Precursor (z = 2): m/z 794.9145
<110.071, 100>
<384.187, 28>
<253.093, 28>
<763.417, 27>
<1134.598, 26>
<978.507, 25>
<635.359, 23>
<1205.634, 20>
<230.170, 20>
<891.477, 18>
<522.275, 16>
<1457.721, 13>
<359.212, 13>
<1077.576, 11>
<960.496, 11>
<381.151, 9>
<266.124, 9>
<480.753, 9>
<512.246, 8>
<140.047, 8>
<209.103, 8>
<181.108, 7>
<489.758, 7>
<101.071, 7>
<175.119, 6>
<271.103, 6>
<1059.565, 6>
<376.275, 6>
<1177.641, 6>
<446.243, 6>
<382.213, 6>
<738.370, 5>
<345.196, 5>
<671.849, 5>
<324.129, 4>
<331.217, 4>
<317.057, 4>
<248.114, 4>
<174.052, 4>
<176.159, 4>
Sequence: [+229.1629]-EYLQQSVGAHDL
Probability correct: 99%
Could also be: none found
Mods: a TMT 6/10/11-plex tag on the N-terminus
Molecular formula: C67[13C]4H110N17[15N]O23
Calculated mass: 1587.8096 Da
Error: +3.1 ppm
Matched intensity: 85%
Bonds covered: 11 of 11
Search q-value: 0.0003
Source protein: Dynamin N-terminal domain-containing protein (NEMVEDRAFT_v1g171246, A7SJH7)
Precursor neutral mass: 1587.814 Da
Identified fragments:
<110.071, 100> imm H
<384.187, 28> y(3)
<253.093, 28> int HD
<763.417, 27> b(4)
<1134.598, 26> b(8)
<978.507, 25> b(6)
<635.359, 23> b(3)
<1205.634, 20> b(9)
<230.170, 20> intact tag
<891.477, 18> b(5)
<522.275, 16> b(2)
<1457.721, 13> b(11)
<359.212, 13> b(1)
<1077.576, 11> b(7)
<960.496, 11> b(6)-H2O
<381.151, 9> int GAHD
<266.124, 9> int GAH
<480.753, 9> n/a
<512.246, 8> y(5)
<140.047, 8> n/a
<209.103, 8> int AH
<181.108, 7> int AH-CO
<489.758, 7> n/a
<101.071, 7> imm Q
<175.119, 6> n/a
<271.103, 6> n/a
<1059.565, 6> b(7)-H2O
<376.275, 6> n/a
<1177.641, 6> a(9)
<446.243, 6> n/a
<382.213, 6> n/a
<738.370, 5> n/a
<345.196, 5> n/a
<671.849, 5> b(10) 2+
<324.129, 4> int AHD
<331.217, 4> a(1)
<317.057, 4> n/a
<248.114, 4> n/a
<174.052, 4> n/a
<176.159, 4> n/a

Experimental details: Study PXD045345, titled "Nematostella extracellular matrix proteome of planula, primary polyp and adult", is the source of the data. Taxonomy: Nematostella vectensis. The sample: material: decellularized mesoglea (extracellular matrix). The peptides result from digestion with trypsin. Instrument = Q Exactive.